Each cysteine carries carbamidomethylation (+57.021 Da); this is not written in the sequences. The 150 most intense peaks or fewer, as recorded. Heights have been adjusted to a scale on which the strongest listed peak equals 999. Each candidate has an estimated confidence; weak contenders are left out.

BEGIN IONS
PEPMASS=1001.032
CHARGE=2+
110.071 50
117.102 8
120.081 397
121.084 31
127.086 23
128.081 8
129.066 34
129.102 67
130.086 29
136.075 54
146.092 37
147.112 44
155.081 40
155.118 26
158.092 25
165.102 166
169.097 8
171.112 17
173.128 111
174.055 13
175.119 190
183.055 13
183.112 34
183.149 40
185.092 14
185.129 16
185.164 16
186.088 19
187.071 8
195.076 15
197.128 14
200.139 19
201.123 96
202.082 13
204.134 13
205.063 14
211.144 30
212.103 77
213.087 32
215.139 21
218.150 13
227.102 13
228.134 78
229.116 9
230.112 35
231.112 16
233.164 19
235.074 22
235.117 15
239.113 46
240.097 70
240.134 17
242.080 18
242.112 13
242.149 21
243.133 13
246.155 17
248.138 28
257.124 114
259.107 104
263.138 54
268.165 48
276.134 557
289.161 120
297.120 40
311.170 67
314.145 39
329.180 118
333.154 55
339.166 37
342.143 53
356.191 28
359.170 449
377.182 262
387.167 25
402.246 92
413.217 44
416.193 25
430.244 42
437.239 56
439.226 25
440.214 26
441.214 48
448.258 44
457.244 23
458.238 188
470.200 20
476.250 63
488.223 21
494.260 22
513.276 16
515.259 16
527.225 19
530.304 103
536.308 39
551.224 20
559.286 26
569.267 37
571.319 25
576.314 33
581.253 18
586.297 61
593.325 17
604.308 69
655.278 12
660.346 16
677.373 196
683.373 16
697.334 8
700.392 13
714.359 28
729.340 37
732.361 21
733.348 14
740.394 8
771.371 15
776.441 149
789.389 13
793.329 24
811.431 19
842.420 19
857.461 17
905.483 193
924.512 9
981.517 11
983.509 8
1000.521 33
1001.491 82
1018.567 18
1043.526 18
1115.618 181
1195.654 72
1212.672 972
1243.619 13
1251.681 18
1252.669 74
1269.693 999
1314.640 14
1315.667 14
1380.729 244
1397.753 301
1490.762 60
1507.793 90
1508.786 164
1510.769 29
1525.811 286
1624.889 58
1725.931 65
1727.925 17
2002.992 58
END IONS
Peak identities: 175.119 -> y1 +R, 289.161 -> y2 +N, 402.246 -> y3 +L, 530.304 -> y4 +Q, 677.373 -> y5 +F, 776.441 -> y6 +V, 905.483 -> y7 +E, 1018.567 -> y8 +I, 1115.618 -> y9 +P, 1212.672 -> y10 +P, 1269.693 -> y11 +G, 1397.753 -> y12 +Q, 1525.811 -> y13 +Q, 1624.889 -> y14 +V, 1725.931 -> y15 +T, 276.134 -> b2 +FQ, 377.182 -> b3 +T, 476.250 -> b4 +V, 604.308 -> b5 +Q, 732.361 -> b6 +Q, 789.389 -> b7 +G, 158.092 -> y1-NH3, 513.276 -> y4-NH3, 660.346 -> y5-NH3, 1195.654 -> y10-NH3, 1251.681 -> y11-H2O, 1252.669 -> y11-NH3, 1380.729 -> y12-NH3, 1507.793 -> y13-H2O, 1508.786 -> y13-NH3, 259.107 -> b2-NH3, 359.170 -> b3-H2O, 458.238 -> b4-H2O, 586.297 -> b5-H2O, 714.359 -> b6-H2O, 771.371 -> b7-H2O, 248.138 -> a2, 448.258 -> a4, 576.314 -> a5, 127.086 -> internal GP-CO, 155.081 -> internal GP, 173.128 -> internal TV-CO, 183.112 -> internal TV-H2O, 183.149 -> internal PI-CO, 186.088 -> internal QG, 200.139 -> internal VQ-CO, 201.123 -> internal TV, 211.144 -> internal PI, 212.103 -> internal QT-H2O, 215.139 -> internal IE-CO, 228.134 -> internal VQ, 229.116 -> internal EV, 230.112 -> internal QT, 242.149 -> internal QL, 243.133 -> internal IE, 257.124 -> internal QQ, 311.170 -> internal QTV-H2O, 314.145 -> internal QQG, 329.180 -> internal QTV, 356.191 -> internal VQQ, 413.217 -> internal VQQG, 437.239 -> internal PPIE, 457.244 -> internal QTVQ, 536.308 -> internal PPIEV, 683.373 -> internal PPIEVF, 120.081 -> immonium F, 121.084 -> immonium F iso1
Candidates, best first: {"FQTVQQGPPIEVFQLNR": 0.99}
Elemental formula: C91H141N25O26; Monoisotopic mass: 2000.0480 Da; Explained intensity: 78%; Backbone bonds with an ion: 15 of 16; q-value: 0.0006; Order not fixed by the main ion series: F1-Q2

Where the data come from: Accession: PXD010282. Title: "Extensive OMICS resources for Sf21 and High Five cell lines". Species in the dataset: Spodoptera frugiperda and Trichoplusia ni. The sample: strain: Sf21; material: cells; extract: tryptic peptides, high pH reversed-phase prefractionated; method: MaxQuant Andromeda peak list, HCD FTMS. Enzyme used for proteolysis: trypsin. Note that fragments of known charge are reported as if singly charged.